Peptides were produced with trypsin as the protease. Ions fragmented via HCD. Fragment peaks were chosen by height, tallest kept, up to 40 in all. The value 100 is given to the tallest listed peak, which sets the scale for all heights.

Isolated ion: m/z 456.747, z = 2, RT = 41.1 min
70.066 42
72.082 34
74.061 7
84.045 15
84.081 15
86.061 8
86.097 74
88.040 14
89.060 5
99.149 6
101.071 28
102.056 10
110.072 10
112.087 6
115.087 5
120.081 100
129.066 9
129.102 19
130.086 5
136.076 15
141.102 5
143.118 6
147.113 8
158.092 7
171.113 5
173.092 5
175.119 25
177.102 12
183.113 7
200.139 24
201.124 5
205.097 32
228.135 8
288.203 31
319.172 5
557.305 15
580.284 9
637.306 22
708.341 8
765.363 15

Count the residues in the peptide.
8 residues.

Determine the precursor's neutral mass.
The calculation (m/z − 1.00728) × 2 returns 911.479 Da.

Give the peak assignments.
86.097 [immonium L/I], 70.066 [immonium P], 288.203 [y2], 101.071 [immonium Q], 175.119 [y1], 200.139 [a2], 84.045 [immonium Q-NH3], 557.305 [y5], 88.040 [immonium D], 228.135 [b2], 158.092 [y1-NH3], 112.087 [immonium R-NH3]

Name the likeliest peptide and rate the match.
NLQPGDLR (confidence 98%)

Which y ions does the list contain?
y1, y2 and y5.

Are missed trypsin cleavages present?
No site was missed.